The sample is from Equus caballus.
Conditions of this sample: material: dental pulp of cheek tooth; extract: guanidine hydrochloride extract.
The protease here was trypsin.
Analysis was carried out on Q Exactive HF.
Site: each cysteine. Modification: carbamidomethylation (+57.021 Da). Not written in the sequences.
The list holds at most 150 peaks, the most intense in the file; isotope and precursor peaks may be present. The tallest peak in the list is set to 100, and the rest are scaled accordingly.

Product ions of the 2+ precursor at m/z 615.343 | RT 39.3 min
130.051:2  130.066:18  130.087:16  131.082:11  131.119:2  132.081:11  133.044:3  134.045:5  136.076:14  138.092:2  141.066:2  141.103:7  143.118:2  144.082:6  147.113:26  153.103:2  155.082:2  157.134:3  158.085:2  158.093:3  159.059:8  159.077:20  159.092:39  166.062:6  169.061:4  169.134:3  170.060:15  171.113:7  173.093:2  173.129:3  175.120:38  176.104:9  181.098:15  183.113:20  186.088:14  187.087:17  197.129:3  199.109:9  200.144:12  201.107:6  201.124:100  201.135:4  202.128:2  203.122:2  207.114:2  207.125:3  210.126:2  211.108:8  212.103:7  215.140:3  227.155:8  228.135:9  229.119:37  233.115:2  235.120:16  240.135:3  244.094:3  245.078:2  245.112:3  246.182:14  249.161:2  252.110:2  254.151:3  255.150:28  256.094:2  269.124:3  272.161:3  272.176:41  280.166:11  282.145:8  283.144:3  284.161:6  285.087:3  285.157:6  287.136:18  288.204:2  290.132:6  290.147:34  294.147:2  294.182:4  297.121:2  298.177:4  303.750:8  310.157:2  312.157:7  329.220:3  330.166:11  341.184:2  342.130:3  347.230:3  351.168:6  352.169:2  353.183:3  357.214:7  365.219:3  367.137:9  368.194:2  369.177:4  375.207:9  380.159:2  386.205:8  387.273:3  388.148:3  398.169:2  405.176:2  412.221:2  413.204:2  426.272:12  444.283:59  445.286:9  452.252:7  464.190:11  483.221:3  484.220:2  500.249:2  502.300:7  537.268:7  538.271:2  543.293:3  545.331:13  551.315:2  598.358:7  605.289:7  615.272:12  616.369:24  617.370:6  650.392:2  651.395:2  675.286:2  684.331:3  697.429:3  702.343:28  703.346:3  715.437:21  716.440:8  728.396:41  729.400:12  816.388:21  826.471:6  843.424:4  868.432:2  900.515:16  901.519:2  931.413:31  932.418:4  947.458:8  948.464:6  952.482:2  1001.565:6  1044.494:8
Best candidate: DLTGQVATPTVK (prob. 0.99)
Molecular formula: C53H92N14O19 | Share of listed intensity explained: 33% | Bond coverage: 8 of 11 | From protein: Microtubule associated protein 1B (MAP1B, A0A9L0TGU3) | Residues: 520-531
Marked peaks:
- a2, 201.124
- y4, 444.283
- b2, 229.119
- y1, 147.113
- y7, 715.437
- int(TGQ), 287.136
- y1-NH3, 130.087
- y9, 900.515
- y2, 246.182
- y5, 545.331
- y4-H2O, 426.272
- b3, 330.166
- int(PTV-H2O), 280.166
- y4 M+1, 445.286
- int(TGQV), 386.205
- y7 M+1, 716.440
- b2-H2O, 211.108
- y6-H2O, 598.358
- b3-H2O, 312.157
- y10, 1001.565
- y8-NH3, 826.471
- int(GQV), 285.157
- b4-H2O, 369.177
- int(PTV), 298.177
- int(LTG), 272.161
- int(TGQ-H2O), 269.124
- y3-H2O, 329.220
- int(LTG-H2O), 254.151
- y3, 347.230
- y7-H2O, 697.429
- a2 M+1, 202.128
- y9 M+1, 901.519